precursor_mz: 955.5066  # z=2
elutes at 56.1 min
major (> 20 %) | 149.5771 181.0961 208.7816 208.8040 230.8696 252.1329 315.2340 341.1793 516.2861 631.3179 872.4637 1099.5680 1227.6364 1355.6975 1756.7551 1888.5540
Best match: ITPTAAQQQVQLDAQAAR [0.90]
Monoisotopic mass: 1909.0017 Da | Error: -1.6 ppm | Intensity explained: 48% | Cleavages seen: 6 of 17 | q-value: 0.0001 | From protein: Toll interacting protein (TOLLIP, A0ABI7W756) | Residues: 24-41 | Measured neutral mass: 1908.999 Da | Stretches of unproven order: I1-A6, Q9-V10, Q11-L12, A14-R18
Explained peaks: y5 516.2861 | y8 872.4637 | y11 1227.6364 | y12 1355.6975 | y6 631.3179 | y10 1099.5680 | int. PTAA 341.1793

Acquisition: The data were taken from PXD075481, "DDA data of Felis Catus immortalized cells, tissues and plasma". This sample is of Felis catus origin. The sample: material: brain tissue; health: healthy. The enzyme used for digestion was trypsin. Instrument and fragmentation method: Q Exactive HF, HCD.